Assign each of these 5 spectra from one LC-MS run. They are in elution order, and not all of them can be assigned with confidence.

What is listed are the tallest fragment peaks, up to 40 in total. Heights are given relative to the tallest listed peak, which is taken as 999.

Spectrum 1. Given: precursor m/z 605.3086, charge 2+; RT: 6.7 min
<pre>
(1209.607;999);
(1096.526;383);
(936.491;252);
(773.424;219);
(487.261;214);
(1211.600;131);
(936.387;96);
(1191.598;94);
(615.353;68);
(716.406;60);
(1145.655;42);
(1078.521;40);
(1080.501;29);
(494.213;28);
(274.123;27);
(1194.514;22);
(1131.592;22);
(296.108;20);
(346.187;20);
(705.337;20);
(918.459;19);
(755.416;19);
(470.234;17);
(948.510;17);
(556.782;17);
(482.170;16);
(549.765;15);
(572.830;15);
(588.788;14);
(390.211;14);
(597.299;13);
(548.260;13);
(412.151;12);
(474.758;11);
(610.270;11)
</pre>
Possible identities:
1. IC[+57.0215]YGTKPGASR, confident, 99%
Calculated mass: 1208.5972 Da
Intensity explained: 79%
Source protein: ELMO domain-containing protein 1 (Elmod1, Q3V1U8)
Ion assignments:
<pre>
(1209.607;999) p+;
(1096.526;383) y10+;
(936.491;252) y9+;
(773.424;219) y8+;
(487.261;214) y5+;
(1211.600;131) ?;
(936.387;96) ?;
(1191.598;94) ?;
(615.353;68) y6+;
(716.406;60) y7+;
(1145.655;42) ?;
(1078.521;40) y10-H2O+;
(1080.501;29) ?;
(494.213;28) b4+;
(274.123;27) b2+;
(1194.514;22) ?;
(1131.592;22) ?;
(296.108;20) ?;
(346.187;20) ?;
(705.337;20) b6-H2O+;
(918.459;19) ?;
(755.416;19) y8-H2O+;
(470.234;17) y5-NH3+;
(948.510;17) ?;
(556.782;17) ?;
(482.170;16) internal C[+57.0215]YGT;
(549.765;15) ?;
(572.830;15) ?;
(588.788;14) ?;
(390.211;14) y4+;
(597.299;13) ?;
(548.260;13) ?;
(412.151;12) ?;
(474.758;11) ?;
(610.270;11) ?
</pre>

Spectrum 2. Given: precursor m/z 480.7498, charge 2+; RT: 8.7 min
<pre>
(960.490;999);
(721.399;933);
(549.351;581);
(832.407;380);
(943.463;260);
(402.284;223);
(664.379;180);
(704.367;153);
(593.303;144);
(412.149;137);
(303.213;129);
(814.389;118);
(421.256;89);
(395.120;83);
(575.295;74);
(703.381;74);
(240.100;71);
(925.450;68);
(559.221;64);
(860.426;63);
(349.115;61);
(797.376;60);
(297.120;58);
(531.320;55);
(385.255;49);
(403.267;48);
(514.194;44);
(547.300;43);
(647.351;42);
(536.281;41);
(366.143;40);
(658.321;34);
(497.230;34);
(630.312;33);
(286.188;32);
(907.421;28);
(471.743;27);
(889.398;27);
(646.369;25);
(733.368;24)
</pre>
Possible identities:
1. [-17.0265]-QQGDFVRK, confident, 99%
Calculated mass: 959.4825 Da
Intensity explained: 71%
Ion assignments:
<pre>
(960.490;999) p+;
(721.399;933) y6+;
(549.351;581) y4+;
(832.407;380) ?;
(943.463;260) ?;
(402.284;223) y3+;
(664.379;180) y5+;
(704.367;153) y6-NH3+;
(593.303;144) ?;
(412.149;137) b4+;
(303.213;129) y2+;
(814.389;118) b7+;
(421.256;89) ?;
(395.120;83) b4-NH3+;
(575.295;74) ?;
(703.381;74) y6-H2O+;
(240.100;71) b2+;
(925.450;68) ?;
(559.221;64) b5+;
(860.426;63) ?;
(349.115;61) ?;
(797.376;60) ?;
(297.120;58) b3+;
(531.320;55) ?;
(385.255;49) y3-NH3+;
(403.267;48) ?;
(514.194;44) ?;
(547.300;43) ?;
(647.351;42) y5-NH3+;
(536.281;41) ?;
(366.143;40) ?;
(658.321;34) ?;
(497.230;34) ?;
(630.312;33) ?;
(286.188;32) y2-NH3+;
(907.421;28) ?;
(471.743;27) p-H2O++;
(889.398;27) ?;
(646.369;25) y5-H2O+;
(733.368;24) ?
</pre>

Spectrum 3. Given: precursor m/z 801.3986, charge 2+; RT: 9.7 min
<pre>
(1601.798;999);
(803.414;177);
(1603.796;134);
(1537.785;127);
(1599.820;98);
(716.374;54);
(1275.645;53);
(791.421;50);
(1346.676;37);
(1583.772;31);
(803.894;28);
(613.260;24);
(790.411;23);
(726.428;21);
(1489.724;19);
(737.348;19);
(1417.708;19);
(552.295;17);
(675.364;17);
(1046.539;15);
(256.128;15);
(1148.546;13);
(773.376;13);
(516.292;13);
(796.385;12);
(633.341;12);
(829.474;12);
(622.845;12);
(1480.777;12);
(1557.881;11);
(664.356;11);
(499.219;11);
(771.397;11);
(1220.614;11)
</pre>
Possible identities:
1. [+42.0106]-AAAAGDGGAKPLQSAM[+15.9949]K, fairly confident, 90%
Calculated mass: 1600.7879 Da
Intensity explained: 57%
Source protein: VPS9 domain-containing protein 1 (Vps9d1, Q8C190)
Ion assignments:
<pre>
(1601.798;999) p+;
(803.414;177) ?;
(1603.796;134) ?;
(1537.785;127) ?;
(1599.820;98) ?;
(716.374;54) ?;
(1275.645;53) y13+;
(791.421;50) ?;
(1346.676;37) y14+;
(1583.772;31) ?;
(803.894;28) ?;
(613.260;24) b8+;
(790.411;23) y7+;
(726.428;21) ?;
(1489.724;19) ?;
(737.348;19) ?;
(1417.708;19) y15+;
(552.295;17) y11++;
(675.364;17) ?;
(1046.539;15) ?;
(256.128;15) b3+;
(1148.546;13) ?;
(773.376;13) y7-NH3+;
(516.292;13) ?;
(796.385;12) ?;
(633.341;12) ?;
(829.474;12) ?;
(622.845;12) ?;
(1480.777;12) ?;
(1557.881;11) ?;
(664.356;11) ?;
(499.219;11) b6+;
(771.397;11) ?;
(1220.614;11) b14-NH3+
</pre>

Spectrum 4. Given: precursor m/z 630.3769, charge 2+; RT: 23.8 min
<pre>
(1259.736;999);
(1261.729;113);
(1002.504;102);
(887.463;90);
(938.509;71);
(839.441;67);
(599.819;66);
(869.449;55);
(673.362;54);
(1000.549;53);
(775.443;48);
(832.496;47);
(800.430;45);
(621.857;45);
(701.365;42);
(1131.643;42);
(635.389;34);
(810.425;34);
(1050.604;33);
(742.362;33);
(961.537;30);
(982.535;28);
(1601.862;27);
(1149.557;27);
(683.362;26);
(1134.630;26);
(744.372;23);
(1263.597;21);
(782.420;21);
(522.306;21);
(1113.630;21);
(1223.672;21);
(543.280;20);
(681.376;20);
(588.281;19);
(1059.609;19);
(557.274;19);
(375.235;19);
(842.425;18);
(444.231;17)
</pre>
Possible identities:
1. KGLEC[+57.0215]LVSILK, confident, 99%
Calculated mass: 1258.7319 Da
Intensity explained: 62%
Ion assignments:
<pre>
(1259.736;999) p+;
(1261.729;113) ?;
(1002.504;102) ?;
(887.463;90) b8+;
(938.509;71) ?;
(839.441;67) ?;
(599.819;66) ?;
(869.449;55) b8-H2O+;
(673.362;54) ?;
(1000.549;53) b9+;
(775.443;48) ?;
(832.496;47) y7+;
(800.430;45) b7+;
(621.857;45) p-NH3++;
(701.365;42) b6+;
(1131.643;42) y10+;
(635.389;34) ?;
(810.425;34) ?;
(1050.604;33) ?;
(742.362;33) ?;
(961.537;30) y8+;
(982.535;28) b9-H2O+;
(1601.862;27) ?;
(1149.557;27) ?;
(683.362;26) ?;
(1134.630;26) ?;
(744.372;23) ?;
(1263.597;21) ?;
(782.420;21) b7-H2O+;
(522.306;21) ?;
(1113.630;21) b10+;
(1223.672;21) ?;
(543.280;20) ?;
(681.376;20) ?;
(588.281;19) b5+;
(1059.609;19) ?;
(557.274;19) ?;
(375.235;19) ?;
(842.425;18) ?;
(444.231;17) b8++
</pre>

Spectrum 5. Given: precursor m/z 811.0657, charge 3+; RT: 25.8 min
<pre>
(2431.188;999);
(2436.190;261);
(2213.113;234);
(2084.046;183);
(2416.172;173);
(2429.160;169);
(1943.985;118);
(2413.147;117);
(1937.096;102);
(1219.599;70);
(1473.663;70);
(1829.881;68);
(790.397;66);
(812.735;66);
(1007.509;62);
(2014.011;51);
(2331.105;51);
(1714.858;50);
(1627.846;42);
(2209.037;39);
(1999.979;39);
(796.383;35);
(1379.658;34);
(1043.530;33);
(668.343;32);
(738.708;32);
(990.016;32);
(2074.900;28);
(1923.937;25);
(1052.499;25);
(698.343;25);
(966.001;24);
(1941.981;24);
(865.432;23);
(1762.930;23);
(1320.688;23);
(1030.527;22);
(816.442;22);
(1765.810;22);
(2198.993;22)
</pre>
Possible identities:
1. AM[+15.9949]QAALDSIVC[+57.0215]HTPLNNLGFSR, tentative, 60%
Ion assignments:
<pre>
(2431.188;999) p+;
(2436.190;261) ?;
(2213.113;234) y20+;
(2084.046;183) ?;
(2416.172;173) ?;
(2429.160;169) ?;
(1943.985;118) ?;
(2413.147;117) ?;
(1937.096;102) ?;
(1219.599;70) ?;
(1473.663;70) ?;
(1829.881;68) y16+;
(790.397;66) y7-NH3+;
(812.735;66) ?;
(1007.509;62) y18++;
(2014.011;51) y18+;
(2331.105;51) ?;
(1714.858;50) y15+;
(1627.846;42) y14+;
(2209.037;39) ?;
(1999.979;39) ?;
(796.383;35) ?;
(1379.658;34) ?;
(1043.530;33) ?;
(668.343;32) ?;
(738.708;32) ?;
(990.016;32) ?;
(2074.900;28) ?;
(1923.937;25) ?;
(1052.499;25) ?;
(698.343;25) ?;
(966.001;24) ?;
(1941.981;24) ?;
(865.432;23) ?;
(1762.930;23) ?;
(1320.688;23) ?;
(1030.527;22) ?;
(816.442;22) ?;
(1765.810;22) ?;
(2198.993;22) ?
</pre>

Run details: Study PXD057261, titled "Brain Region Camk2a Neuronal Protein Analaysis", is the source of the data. Taxonomy: Mus musculus. Camk2a+ excitatory neurons in mice were labelled in vivo with a cell-type-specific BONCAT tool (mutant PheRS expressed under Camk2a-Cre), brain regions were dissected, and labelled nascent proteins were enriched and analysed by LC-MS. These runs compare cortex from a BONCAT transgenic mouse with a wild-type background control to identify labelled neuronal proteins. The sample: extract: BONCAT-labelled protein enrichment (DBCO beads). Digestion of the proteins employed trypsin. Acquired on timsTOF Pro.